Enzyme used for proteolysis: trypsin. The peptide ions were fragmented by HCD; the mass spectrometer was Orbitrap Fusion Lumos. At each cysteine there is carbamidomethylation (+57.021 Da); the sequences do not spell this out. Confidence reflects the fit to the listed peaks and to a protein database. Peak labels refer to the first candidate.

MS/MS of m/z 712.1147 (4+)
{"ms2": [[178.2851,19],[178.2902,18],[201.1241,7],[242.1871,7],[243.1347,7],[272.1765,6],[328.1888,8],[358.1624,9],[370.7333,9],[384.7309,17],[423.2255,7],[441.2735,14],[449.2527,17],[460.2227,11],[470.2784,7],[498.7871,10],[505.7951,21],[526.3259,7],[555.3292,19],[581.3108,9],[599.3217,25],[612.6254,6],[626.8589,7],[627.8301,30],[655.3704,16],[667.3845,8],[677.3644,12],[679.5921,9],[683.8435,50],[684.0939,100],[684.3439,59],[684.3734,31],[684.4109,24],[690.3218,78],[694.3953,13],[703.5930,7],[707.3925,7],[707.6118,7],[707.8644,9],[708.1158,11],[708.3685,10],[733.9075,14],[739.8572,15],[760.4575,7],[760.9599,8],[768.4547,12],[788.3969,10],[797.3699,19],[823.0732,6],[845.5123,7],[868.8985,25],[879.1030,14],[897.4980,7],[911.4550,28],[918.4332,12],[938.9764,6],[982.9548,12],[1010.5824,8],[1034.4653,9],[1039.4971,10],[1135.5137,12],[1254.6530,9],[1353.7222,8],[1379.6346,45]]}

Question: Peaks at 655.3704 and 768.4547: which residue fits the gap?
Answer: Gap: 113.0843 | Match: leucine or isoleucine (L/I) | Residue mass: 113.0841

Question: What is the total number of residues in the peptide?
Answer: Residues: 24.

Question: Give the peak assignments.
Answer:
mz,ion
423.2255,y3 +FEK
788.3969,y6 +HDI
460.2227,y7 2+ +M
1034.4653,y8 +D
1135.5137,y9 +T
1379.6346,y11 +PF
690.3218,y11 2+
739.8572,y12 2+ +V
797.3699,y13 2+ +D
868.8985,y14 2+ +E[Methyl]
918.4332,y15 2+ +V
612.6254,y15 3+
982.9548,y16 2+ +E
1039.4971,y17 2+ +L
879.1030,y22 3+
911.4550,y23 3+ +P
683.8435,y23 4+
655.3704,b6
328.1888,b6 2+
768.4547,b7 +I
384.7309,b7 2+
441.2735,b8 2+ +L
1010.5824,b9 +E
505.7951,b9 2+
555.3292,b10 2+ +V
626.8589,b11 2+ +E[Methyl]
684.3734,b12 2+ +D
733.9075,b13 2+ +V
707.6118,parent-H2O 4+
707.8644,parent-NH3 4+
243.1347,int LE
358.1624,int VE[Methyl]D
684.0939,y23 4+ iso1
684.3439,y23 4+ iso2
708.1158,parent-NH3 4+ iso1
708.3685,parent-NH3 4+ iso2

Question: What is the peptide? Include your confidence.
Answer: IPGIHHILEVE[Methyl]DVPFTDMHDIFEK
Probability: 0.90